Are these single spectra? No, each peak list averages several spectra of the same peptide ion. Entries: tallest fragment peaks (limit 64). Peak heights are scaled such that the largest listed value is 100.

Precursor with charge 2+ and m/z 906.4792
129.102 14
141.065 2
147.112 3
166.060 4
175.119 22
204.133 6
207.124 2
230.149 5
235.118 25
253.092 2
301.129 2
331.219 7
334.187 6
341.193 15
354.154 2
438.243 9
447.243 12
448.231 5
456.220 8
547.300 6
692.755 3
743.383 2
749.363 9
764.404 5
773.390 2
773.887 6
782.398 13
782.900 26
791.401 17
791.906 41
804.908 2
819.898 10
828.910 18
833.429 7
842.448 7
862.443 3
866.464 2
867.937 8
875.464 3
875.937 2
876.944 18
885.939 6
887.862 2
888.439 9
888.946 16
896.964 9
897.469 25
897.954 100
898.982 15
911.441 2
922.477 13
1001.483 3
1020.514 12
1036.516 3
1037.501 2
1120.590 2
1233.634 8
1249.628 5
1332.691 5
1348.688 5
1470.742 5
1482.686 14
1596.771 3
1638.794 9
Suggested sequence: TKPHV(ox)NVGTIGHVDHGK, 0.99
Modified residues: oxidation on V5 | Calculated monoisotopic mass: 1810.9438 Da | Backbone bonds with an ion: 12 of 16 | Stretches of unproven order: T1-K2, N6-V7, G8-T9, H12-V13
What each peak is:
* 129.102 = y1-H2O
* 147.112 = y1
* 204.133 = y2
* 207.124 = int. PH-CO
* 230.149 = b2
* 235.118 = int. PH
* 253.092 = int. DH
* 341.193 = y3
* 447.243 = b4-NH3
* 456.220 = y4
* 743.383 = y14^2
* 749.363 = y7
* 782.900 = y15-H2O^2
* 791.906 = y15^2
* 804.908 = b15^2
* 833.429 = b16^2
* 862.443 = y8
* 897.469 = parent-H2O^2
* 897.954 = parent-NH3^2
* 1020.514 = y10
* 1120.590 = b11
* 1233.634 = y12
* 1348.688 = y13

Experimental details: The sample was prepared from Escherichia coli. Note that fragmentation was by HCD.